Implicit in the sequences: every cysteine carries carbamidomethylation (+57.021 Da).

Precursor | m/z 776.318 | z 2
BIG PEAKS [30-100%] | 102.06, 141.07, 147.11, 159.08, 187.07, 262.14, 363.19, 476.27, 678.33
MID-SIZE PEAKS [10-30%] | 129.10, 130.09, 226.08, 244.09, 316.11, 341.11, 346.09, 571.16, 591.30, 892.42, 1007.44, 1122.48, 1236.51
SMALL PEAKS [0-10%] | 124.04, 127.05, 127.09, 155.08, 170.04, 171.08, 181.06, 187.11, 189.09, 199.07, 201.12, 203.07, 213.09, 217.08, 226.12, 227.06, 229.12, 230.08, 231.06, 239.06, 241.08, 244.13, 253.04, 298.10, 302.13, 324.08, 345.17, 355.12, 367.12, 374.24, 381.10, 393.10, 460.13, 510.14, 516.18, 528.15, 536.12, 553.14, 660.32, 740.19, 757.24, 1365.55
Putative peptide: GEENDDDVSDITDK [very strong]
Calculated mass: 1550.6220 Da
Bonds covered: 11 of 13
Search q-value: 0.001
Source protein: Lipid-binding protein (DASC09_013650, A0AAV5QI27)
Measured neutral mass: 1550.621 Da
Ions assigned: 147.11: y1; 262.14: y2; 363.19: y3; 476.27: y4; 591.30: y5; 678.33: y6; 892.42: y8; 1007.44: y9; 1122.48: y10; 1236.51: y11; 1365.55: y12; 187.07: b2; 316.11: b3; 129.10: y1-H2O; 130.09: y1-NH3; 244.13: y2-H2O; 345.17: y3-H2O; 660.32: y6-H2O; 298.10: b3-H2O; 528.15: b5-NH3; 159.08: a2; 187.11: VS internal; 189.09: TD-CO internal; 199.07: TD-H2O internal; 201.12: DI-CO internal; 203.07: SD internal; 217.08: TD internal; 226.08: EN-H2O internal; 229.12: DI internal; 230.08: ND internal; 231.06: DD internal; 244.09: EN internal; 302.13: DVS internal; 346.09: DDD internal; 460.13: NDDD internal; 102.06: Imm-E

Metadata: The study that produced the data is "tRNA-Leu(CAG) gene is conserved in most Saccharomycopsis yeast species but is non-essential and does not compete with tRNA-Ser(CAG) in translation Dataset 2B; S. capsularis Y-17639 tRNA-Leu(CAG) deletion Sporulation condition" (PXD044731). Sample source (organism): Saccharomycopsis capsularis. Sample details: strain: NRRL Y-17639; genotype: tRNA-Leu(CAG) deletion; material: cells; treatment: sporulation condition; medium: YM agar; time: 24 days at 25 °C. Proteins were digested with trypsin. The spectra were recorded on Q Exactive. Peaks come from MaxQuant's processed lists, in which most multiply charged fragments are given as 1+.